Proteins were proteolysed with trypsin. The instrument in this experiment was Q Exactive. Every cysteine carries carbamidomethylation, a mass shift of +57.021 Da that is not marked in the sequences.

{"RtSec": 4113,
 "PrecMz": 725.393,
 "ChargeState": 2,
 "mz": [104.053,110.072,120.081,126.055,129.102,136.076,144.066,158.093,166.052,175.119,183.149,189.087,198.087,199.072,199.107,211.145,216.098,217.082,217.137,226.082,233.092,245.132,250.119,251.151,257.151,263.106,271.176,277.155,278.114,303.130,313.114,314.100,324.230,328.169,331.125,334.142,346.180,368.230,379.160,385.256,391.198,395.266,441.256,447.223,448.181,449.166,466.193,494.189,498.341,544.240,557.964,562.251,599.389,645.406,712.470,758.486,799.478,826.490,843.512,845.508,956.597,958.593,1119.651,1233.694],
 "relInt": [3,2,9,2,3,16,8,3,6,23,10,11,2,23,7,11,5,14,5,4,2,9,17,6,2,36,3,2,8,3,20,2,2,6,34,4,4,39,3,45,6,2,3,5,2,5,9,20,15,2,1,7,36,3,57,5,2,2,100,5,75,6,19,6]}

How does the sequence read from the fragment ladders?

Since the precursor at m/z 725.393 has charge 2+, its neutral mass is 1448.771 Da.

The y series goes from the C-terminus, and its starting value is water plus a proton (19.018):
y1 175.119: +156.101 = R
y3 385.256: +210.137 = a gap that fits L/I + P (order open)
y4 498.341: +113.085 = L/I
y5 599.389: +101.048 = T
y6 712.470: +113.081 = L/I
y7 843.512: +131.042 = M
y8 956.597: +113.085 = L/I
y9 1119.651: +163.054 = Y
y10 1233.694: +114.043 = N
Spacing between the final y ion and MH+: 216.08 = a gap that fits D + T, or E + S (order open)

b series (read from the N-terminus; start 1.007, a proton):
b2 217.082: +216.075 = a gap that fits D + T, or E + S (order open)
b3 331.125: +114.043 = N
b4 494.189: +163.064 = Y

Sequence with mass gaps: <216.075>NYLMLTL<210.137>R. Mass does not tell L from I, so L stands for either.

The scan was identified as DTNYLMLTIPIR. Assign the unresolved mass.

216.075 Da is DT, whose residues add up to 216.075.
210.137 Da is PI, whose residues add up to 210.137.
Peptide mass: 1448.770 Da (calculated).

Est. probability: 0.99
Matched peaks:
175.119  y1
385.256  y3
498.341  y4
599.389  y5
712.470  y6
843.512  y7
956.597  y8
1119.651  y9
1233.694  y10
217.082  b2
331.125  b3
494.189  b4
158.093  y1-NH3
271.176  y2-NH3
368.230  y3-NH3
826.490  y7-NH3
199.072  b2-H2O
313.114  b3-H2O
314.100  b3-NH3
189.087  a2
303.130  a3
466.193  a4
183.149  IP-CO internal
198.087  TN-H2O internal
211.145  IP internal
216.098  TN internal
217.137  LM-CO internal
245.132  LM internal
250.119  NY-CO internal
277.155  YL internal
278.114  NY internal
324.230  IPI internal
328.169  MLT-H2O internal
346.180  MLT internal
379.160  TNY internal
391.198  NYL internal
104.053  M immonium
136.076  Y immonium